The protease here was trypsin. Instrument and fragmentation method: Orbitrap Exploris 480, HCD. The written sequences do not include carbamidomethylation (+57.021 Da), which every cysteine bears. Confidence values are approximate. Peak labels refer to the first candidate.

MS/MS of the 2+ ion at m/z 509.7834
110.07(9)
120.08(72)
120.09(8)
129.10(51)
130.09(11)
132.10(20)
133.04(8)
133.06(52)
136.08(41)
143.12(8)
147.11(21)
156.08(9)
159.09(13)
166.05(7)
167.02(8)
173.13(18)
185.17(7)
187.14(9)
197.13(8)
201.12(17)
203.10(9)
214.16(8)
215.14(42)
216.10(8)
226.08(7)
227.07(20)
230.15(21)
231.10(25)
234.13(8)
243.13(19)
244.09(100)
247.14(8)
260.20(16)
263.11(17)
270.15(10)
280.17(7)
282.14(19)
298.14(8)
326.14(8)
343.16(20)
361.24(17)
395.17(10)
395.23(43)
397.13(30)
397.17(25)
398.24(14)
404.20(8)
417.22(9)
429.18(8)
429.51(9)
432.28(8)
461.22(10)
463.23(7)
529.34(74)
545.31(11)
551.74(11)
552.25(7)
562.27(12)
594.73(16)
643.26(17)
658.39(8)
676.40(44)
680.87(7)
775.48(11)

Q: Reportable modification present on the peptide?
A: No, none to report.

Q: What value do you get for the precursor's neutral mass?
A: Evaluating 2 × (m/z − 1.00728) gives 1017.552 Da.

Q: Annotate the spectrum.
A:
* 132.10 = y1
* 260.20 = y2
* 361.24 = y3
* 432.28 = y4
* 529.34 = y5
* 676.40 = y6
* 775.48 = y7
* 244.09 = b2
* 343.16 = b3
* 658.39 = y6-H2O
* 226.08 = b2-H2O
* 227.07 = b2-NH3
* 326.14 = b3-NH3
* 216.10 = a2
* 270.15 = int(PAT)
* 398.24 = int(PATK)
* 417.22 = int(FPAT)
* 120.08 = imm(F)

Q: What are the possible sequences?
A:
#1 DQVFPATKL - 99%

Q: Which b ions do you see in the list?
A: b2 and b3.

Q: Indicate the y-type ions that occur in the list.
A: y1, y2, y3, y4, y5, y6 and y7.

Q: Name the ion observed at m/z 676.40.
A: m/z 676.40 is due to y6, that is, the last 6 residues (FPATKL), charge 1+.

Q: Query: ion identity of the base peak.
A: The signal at m/z 244.09 is annotated b2: the first 2 residues (DQ), charge 1+.